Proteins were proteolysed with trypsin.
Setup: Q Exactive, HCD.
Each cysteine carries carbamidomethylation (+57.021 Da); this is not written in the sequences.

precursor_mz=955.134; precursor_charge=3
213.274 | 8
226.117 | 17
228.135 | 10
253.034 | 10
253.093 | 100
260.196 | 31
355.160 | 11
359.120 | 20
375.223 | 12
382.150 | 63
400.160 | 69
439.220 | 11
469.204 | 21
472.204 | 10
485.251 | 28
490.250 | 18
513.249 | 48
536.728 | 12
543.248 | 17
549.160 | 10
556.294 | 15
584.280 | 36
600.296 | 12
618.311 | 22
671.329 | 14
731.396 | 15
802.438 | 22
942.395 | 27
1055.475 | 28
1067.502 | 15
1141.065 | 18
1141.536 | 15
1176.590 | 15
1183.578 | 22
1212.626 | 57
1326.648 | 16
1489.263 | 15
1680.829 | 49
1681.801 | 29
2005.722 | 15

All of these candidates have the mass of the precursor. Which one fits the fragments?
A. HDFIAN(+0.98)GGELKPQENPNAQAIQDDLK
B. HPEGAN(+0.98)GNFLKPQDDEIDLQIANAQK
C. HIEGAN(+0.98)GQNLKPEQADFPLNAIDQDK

Pick A, HDFIAN(+0.98)GGELKPQENPNAQAIQDDLK. Matched b and y ions per candidate: 16 for A, 0 for B and 1 for C.

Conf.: good, 85%
Marked peaks:
226.117,int. PQ
253.093,b2
260.196,y2
355.160,int. PQE
359.120,int. QDD
375.223,y3
382.150,b3-H2O
400.160,b3
469.204,int. PQEN
472.204,int. IQDD
485.251,a4
490.250,y4
513.249,b4
584.280,b5
600.296,y5-H2O
618.311,y5
731.396,y6
802.438,y7
942.395,b9
1055.475,b10
1183.578,b11
1212.626,y11
1326.648,y12
1680.829,y15